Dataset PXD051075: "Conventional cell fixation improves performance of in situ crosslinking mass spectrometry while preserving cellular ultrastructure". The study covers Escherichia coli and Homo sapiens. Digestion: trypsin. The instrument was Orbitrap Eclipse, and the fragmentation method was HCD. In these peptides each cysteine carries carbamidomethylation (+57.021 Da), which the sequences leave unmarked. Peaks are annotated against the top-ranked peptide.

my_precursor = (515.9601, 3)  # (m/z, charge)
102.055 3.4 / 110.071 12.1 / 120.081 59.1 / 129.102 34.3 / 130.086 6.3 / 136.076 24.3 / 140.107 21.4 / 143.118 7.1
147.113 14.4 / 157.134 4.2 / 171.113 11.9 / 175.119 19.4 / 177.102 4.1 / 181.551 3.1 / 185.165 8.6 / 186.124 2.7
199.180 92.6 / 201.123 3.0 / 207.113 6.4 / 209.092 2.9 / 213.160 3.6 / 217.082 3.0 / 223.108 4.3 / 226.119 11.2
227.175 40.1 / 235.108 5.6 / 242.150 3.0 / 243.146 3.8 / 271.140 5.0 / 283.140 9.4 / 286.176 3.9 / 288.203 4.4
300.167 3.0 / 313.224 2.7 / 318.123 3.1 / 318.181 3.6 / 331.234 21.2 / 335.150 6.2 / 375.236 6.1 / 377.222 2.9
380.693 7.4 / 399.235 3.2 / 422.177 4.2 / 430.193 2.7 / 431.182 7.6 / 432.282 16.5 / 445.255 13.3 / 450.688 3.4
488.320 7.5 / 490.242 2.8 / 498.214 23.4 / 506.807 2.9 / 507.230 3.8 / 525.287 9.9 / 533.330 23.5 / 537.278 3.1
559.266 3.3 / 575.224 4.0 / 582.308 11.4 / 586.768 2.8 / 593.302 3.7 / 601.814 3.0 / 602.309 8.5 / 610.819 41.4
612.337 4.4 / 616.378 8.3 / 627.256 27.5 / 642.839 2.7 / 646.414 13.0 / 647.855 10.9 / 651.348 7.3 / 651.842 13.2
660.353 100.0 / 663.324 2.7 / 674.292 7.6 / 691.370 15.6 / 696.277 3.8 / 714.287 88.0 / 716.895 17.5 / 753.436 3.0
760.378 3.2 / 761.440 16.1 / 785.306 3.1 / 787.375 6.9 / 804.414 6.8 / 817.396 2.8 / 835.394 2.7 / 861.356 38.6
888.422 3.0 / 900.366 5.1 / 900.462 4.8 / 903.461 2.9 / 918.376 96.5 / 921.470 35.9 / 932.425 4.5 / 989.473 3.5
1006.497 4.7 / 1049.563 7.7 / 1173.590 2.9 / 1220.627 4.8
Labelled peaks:
y11++ 660.353
a2 199.180
y10++ 610.819
b2 227.175
y7 921.470
y1-H2O 129.102
y4 533.330
y2 331.234
y12++ 716.895
y3 432.282
y6 761.440
y1 147.113
y11-NH3++ 651.842
y5 646.414
y9++ 582.308
y8++ 525.287
int(LV-CO) 185.165
y10-NH3++ 602.309
y8 1049.563
y11-H2O++ 651.348
y1-NH3 130.086
int(VGN) 271.140
y10 1220.627
b8 900.462
int(TK[Propionyl]) 286.176
int(NK) 243.146
int(LV) 213.160
int(VGNK) 399.235
int(GNK) 300.167
y10-H2O++ 601.814
y7-H2O 903.461
y2-H2O 313.224
Ranking:
1) LLVGNKCDLTTK[Propionyl]K [90%]
Modifications: propionylation on K12
Precursor mass error: -0.7 ppm
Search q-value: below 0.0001
From protein: Ras-related protein Rab-1A (RAB1A, P62820)
Species: Homo sapiens
Precursor neutral mass: 1544.858 Da
Order not shown by the fragments: none